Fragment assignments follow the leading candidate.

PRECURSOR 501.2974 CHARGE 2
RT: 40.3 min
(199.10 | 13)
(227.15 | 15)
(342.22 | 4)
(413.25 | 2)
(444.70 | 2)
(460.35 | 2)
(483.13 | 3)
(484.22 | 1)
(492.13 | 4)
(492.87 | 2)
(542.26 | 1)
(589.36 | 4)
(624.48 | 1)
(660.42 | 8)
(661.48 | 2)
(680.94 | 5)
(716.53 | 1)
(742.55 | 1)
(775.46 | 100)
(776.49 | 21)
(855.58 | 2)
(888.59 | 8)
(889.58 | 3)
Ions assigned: y5 at 589.36, y6 at 660.42, y7 at 775.46, y8 at 888.59, b2 at 227.15, b4 at 413.25, b5 at 542.26, b8 at 855.58, a2 at 199.10, y6 isotope at 661.48, y7 isotope at 776.49, y8 isotope at 889.58
Assignment: ILDAETVIK
How sure: 99%
Molecular formula: C45H80N10O15 | Calculated mass: 1000.5805 Da | Backbone bonds with an ion: 6 of 8 | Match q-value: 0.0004 | Precursor neutral mass: 1000.580 Da

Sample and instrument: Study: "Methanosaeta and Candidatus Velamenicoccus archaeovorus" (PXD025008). Experimental condition: run type: fraction series; organism: Methanosaeta and Candidatus Velamenicoccus archaeovorus (enrichment culture); material: cells; medium: methanogenic medium with limonene as carbon source; fraction: gel slice 01. enzyme=trypsin. MS instrument: LTQ Orbitrap Velos | fragmentation: CID. Fragment tolerance: 0.5 m/z.